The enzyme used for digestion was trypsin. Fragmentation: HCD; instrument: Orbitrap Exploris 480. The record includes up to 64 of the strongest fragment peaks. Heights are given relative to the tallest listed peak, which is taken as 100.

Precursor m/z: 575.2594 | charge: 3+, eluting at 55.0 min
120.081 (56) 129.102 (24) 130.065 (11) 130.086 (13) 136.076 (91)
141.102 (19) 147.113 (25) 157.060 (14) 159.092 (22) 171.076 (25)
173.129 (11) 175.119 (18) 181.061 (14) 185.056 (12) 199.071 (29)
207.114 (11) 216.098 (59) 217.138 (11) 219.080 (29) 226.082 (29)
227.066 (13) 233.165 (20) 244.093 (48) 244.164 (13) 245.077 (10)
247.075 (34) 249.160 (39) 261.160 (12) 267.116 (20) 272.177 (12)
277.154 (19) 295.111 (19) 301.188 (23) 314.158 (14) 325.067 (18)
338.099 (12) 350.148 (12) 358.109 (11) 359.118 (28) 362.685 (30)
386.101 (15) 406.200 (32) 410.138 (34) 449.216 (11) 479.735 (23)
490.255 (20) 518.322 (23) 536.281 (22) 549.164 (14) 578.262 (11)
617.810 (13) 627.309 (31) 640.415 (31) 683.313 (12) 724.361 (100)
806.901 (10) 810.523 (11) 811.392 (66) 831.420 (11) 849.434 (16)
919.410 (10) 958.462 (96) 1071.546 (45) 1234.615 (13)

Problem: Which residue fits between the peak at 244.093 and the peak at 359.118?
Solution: For a gap of 115.025, the match is aspartate (D), with residue mass 115.027.

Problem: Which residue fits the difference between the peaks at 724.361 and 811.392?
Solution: Difference 87.031, in line with serine (S) (residue mass 87.032).

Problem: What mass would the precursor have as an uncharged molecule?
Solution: The neutral mass is 1722.756 Da, from (m/z − 1.00728) × 3.

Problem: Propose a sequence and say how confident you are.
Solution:
1) NEDMYLFSPHDVEK (very high, 99%)

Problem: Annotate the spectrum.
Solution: y1 at 147.113, y4 at 490.255, y5 at 627.309, y5^2+ at 314.158, y6 at 724.361, y6^2+ at 362.685, y7 at 811.392, y7^2+ at 406.200, y8 at 958.462, y8^2+ at 479.735, y9 at 1071.546, y9^2+ at 536.281, y10 at 1234.615, y10^2+ at 617.810, b2 at 244.093, b3 at 359.118, y1-H2O at 129.102, y1-NH3 at 130.086, b2-H2O at 226.082, b2-NH3 at 227.066, a2 at 216.098, int(DM-CO) at 219.080, int(LF-CO) at 233.165, int(ED) at 245.077, int(DM) at 247.075, int(YL-CO) at 249.160, int(LF) at 261.160, int(MY-CO) at 267.116, int(YL) at 277.154, int(MY) at 295.111, int(PHD) at 350.148, int(DMY) at 410.138, int(PHDV) at 449.216, imm. F at 120.081, imm. Y at 136.076

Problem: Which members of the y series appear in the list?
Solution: y1, y4, y5, y6, y7, y8, y9 and y10.

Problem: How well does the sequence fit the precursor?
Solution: Referenced to the computed m/z of 575.2593, the error is +0.3 ppm.

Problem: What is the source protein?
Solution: Ribonucleoside-diphosphate reductase (Pden_4377, A1BA97), residues 299 to 312.